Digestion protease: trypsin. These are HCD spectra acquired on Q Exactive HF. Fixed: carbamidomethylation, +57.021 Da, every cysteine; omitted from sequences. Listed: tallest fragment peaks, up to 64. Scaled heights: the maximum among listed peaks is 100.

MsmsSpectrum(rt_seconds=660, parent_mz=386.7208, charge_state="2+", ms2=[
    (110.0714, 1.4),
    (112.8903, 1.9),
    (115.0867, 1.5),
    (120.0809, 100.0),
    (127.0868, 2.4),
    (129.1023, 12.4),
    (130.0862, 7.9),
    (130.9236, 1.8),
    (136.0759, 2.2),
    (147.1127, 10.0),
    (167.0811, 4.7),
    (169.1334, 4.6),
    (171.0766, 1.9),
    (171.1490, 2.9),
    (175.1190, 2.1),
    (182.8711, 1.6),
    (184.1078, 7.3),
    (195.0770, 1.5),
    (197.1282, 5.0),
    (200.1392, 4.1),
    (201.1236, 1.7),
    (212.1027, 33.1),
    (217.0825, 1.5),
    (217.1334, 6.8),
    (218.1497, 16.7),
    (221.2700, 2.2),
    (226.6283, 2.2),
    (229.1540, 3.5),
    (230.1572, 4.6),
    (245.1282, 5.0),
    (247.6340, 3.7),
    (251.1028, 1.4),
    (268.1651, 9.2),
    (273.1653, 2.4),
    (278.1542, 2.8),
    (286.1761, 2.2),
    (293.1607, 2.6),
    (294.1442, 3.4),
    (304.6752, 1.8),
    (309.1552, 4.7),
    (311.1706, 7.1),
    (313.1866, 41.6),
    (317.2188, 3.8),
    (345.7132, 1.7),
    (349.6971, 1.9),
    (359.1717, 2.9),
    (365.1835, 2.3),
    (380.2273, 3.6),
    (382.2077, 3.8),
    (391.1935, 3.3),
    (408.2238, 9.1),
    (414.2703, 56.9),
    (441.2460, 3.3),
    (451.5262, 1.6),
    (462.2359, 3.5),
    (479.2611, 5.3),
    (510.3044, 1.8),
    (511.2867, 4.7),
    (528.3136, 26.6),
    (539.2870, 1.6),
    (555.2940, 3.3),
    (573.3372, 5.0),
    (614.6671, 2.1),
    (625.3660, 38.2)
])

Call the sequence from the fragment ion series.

From precursor m/z 386.7208 and charge 2+, the neutral mass comes to 771.427 Da.

y series, read from the C-terminus, starting from water plus a proton (19.018):
y1 147.1127: +128.0949 = K
y2 218.1497: +71.0370 = A
y3 317.2188: +99.0691 = V
y4 414.2703: +97.0515 = P
y5 528.3136: +114.0433 = N
y6 625.3660: +97.0524 = P
From the end of the y ladder to the whole peptide (MH+): 147.07 = F

Here is the b series, read from the N-terminus and starting from a proton (1.007):
b2 245.1282: +244.1209 = a gap that could be F + P, or L/I + M
b3 359.1717: +114.0435 = N
b5 555.2940: +196.1223 = a gap that could be P + V
Subtracting water and the last b ion from MH+: 199.13 = a gap that could be A + K

Peptide matched to the spectrum: FPNPVAK, computed mass 771.428 Da.

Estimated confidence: confident
Fragment matches: F immonium at 120.08, y1-H2O at 129.10, y1-NH3 at 130.09, y1 at 147.11, internal PV-CO at 169.13, internal PN-CO at 184.11, internal PV at 197.13, y2-H2O at 200.14, y2-NH3 at 201.12, internal PN at 212.10, a2 at 217.13, y2 at 218.15, b2 at 245.13, internal PVA at 268.17, y6-NH3(2+) at 304.68, internal PNP at 309.16, internal NPV at 311.17, y6(2+) at 313.19, y3 at 317.22, b3 at 359.17, internal NPVA at 382.21, internal PNPV at 408.22, y4 at 414.27, internal PNPVA at 479.26, y5-NH3 at 511.29, y5 at 528.31, b5 at 555.29, y6 at 625.37